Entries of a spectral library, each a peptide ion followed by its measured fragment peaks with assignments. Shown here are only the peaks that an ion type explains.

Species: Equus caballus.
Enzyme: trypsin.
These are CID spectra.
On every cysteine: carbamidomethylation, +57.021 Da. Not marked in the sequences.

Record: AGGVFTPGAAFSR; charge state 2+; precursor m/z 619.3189
72.081(12.1) "Imm-V"
120.082(6.6) "Imm-F"
186.085(13.0) "b3"
257.161(46.2) "a4"
262.148(4.6) "y2"
285.154(39.6) "b4"
353.191(6.7) "y7 2+"
361.187(3.3) "int. GGVF"
404.228(13.2) "a5"
409.221(4.3) "y3"
432.223(11.0) "b5"
515.262(22.4) "b6-H2O"
533.270(16.4) "b6"
608.312(6.3) "y6"
610.313(29.4) "parent-H2O 2+"
687.347(4.0) "b8"
705.364(100.0) "y7"
806.412(34.0) "y8"
953.481(33.8) "y9"
Certainty: very high